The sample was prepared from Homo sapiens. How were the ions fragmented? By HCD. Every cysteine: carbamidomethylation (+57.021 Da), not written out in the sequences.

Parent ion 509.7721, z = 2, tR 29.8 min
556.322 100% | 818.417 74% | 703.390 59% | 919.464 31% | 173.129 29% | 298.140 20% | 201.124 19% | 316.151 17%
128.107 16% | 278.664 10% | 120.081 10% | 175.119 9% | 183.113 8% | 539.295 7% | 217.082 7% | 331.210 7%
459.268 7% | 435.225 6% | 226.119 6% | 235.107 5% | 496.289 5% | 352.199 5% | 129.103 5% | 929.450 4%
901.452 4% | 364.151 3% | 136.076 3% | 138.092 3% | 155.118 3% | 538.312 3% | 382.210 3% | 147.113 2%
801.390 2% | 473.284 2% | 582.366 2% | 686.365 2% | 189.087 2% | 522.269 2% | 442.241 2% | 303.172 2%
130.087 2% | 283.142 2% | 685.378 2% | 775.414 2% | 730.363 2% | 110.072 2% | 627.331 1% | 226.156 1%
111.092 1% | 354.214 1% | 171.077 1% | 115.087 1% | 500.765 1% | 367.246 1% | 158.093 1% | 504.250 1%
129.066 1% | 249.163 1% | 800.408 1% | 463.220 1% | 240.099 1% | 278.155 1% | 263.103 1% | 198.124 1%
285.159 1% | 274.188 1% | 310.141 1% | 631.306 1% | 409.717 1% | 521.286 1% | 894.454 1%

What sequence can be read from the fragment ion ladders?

Precursor m/z 509.7721, charge 2+, neutral mass 1017.530 Da.

y-ion ladder, read starting at the C-terminus, from H2O plus a proton (19.018):
y1 175.119: +156.101 = R
y2 274.188: +99.069 = V
y3 331.210: +57.022 = G
y4 459.268: +128.058 = Q
y5 556.322: +97.054 = P
y6 703.390: +147.068 = F
y7 818.417: +115.027 = D
y8 919.464: +101.047 = T
Delta (MH+ - last y): 99.07 = V

Beginning at a proton (1.007), read the b ions from the N-terminus:
b2 201.124: +200.117 = a mass that would fit L/I + S, or T + V
b3 316.151: +115.027 = D
b4 463.220: +147.069 = F

Matched to VTDFPQGVR, 1017.524 Da calc.

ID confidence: 0.99
Marked peaks:
120.081,imm(F)
158.093,y1-NH3
173.129,a2
175.119,y1
183.113,b2-H2O
189.087,internal-TD-CO
198.124,internal-PQ-CO
201.124,b2
217.082,internal-TD
226.119,internal-PQ
235.107,internal-DF-CO
263.103,internal-DF
274.188,y2
278.664,y5^2
283.142,internal-PQG
285.159,internal-QGV
298.140,b3-H2O
316.151,b3
331.210,y3
352.199,y6^2
364.151,internal-TDF
382.210,internal-PQGV
409.717,y7^2
435.225,a4
442.241,y4-NH3
459.268,y4
463.220,b4
500.765,p-H2O^2
539.295,y5-NH3
556.322,y5
686.365,y6-NH3
703.390,y6
800.408,y7-H2O
801.390,y7-NH3
818.417,y7
901.452,y8-H2O
919.464,y8